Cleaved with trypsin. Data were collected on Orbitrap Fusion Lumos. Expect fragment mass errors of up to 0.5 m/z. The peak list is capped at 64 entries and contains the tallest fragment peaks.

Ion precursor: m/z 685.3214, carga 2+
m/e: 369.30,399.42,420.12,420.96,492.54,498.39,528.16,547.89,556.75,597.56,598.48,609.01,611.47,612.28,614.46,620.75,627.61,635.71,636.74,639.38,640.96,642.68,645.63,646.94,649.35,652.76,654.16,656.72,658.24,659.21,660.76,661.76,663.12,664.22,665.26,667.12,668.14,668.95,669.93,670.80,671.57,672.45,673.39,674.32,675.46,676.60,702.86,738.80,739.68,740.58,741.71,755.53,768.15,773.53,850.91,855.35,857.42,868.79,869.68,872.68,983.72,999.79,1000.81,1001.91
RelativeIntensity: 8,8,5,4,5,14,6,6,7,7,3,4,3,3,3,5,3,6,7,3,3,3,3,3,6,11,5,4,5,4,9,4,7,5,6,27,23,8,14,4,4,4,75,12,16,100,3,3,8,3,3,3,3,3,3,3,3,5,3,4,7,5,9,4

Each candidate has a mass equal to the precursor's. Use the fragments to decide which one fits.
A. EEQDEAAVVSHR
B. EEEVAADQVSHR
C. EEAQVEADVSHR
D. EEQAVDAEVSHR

A = EEQDEAAVVSHR.

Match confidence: high
Peak annotations: 369.30 (b_3-H2O), 399.42 (y_3), 498.39 (y_4), 597.56 (y_5), 598.48 (y_5 isotope), 614.46 (b_5-NH3), 676.60 (prec-H2O++), 739.68 (y_7), 740.58 (y_7 isotope), 755.53 (b_7-H2O), 773.53 (b_7), 868.79 (y_8), 869.68 (y_8 isotope), 872.68 (b_8), 983.72 (y_9)